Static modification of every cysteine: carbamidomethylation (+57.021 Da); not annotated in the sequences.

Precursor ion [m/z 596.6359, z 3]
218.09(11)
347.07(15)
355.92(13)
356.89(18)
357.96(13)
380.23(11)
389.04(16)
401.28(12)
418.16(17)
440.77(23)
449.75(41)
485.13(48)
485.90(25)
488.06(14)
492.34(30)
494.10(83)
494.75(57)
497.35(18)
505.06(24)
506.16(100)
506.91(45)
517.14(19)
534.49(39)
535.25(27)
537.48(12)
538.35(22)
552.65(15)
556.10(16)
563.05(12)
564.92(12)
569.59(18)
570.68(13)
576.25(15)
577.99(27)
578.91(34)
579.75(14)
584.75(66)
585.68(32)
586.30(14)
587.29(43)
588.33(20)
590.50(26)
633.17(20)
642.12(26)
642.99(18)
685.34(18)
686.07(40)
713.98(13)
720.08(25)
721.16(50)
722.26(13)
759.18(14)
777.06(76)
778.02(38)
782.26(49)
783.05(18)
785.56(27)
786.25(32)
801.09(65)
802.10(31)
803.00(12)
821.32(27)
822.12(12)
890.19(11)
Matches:
1. GVHLSGYSPLGSQSAEAK (0.99)
Modified residues: none | Theoretical neutral mass: 1786.8850 Da | Error: +0.5 ppm | Share of listed intensity explained: 47% | Bonds covered: 11 of 17 | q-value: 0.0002 | Observed mass: 1786.886 Da
Labelled peaks: 218.09 y2, 347.07 y3, 389.04 b4-H2O or y8++, 401.28 b8++, 418.16 y4, 449.75 b9++, 488.06 y5-NH3, 494.75 y10++, 505.06 y5, 506.16 b10++, 534.49 b11++, 590.50 p-H2O+++, 633.17 y6, 642.12 b13++, 686.07 b14++, 713.98 b7, 720.08 y7, 721.16 b15++, 759.18 y8-H2O, 777.06 y8, 778.02 y8 isotope, 786.25 b16++, 801.09 b8, 802.10 b8 isotope, 821.32 b17++, 890.19 y9

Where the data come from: Untargeted LC-MS runs of samples labelled Opuntia (prickly pear cactus), in two groups coded E and EndoR that were acquired on different occasions. The protease used was trypsin. Peptides were fragmented with CID. The fragment scans are low resolution (about ±0.5 m/z).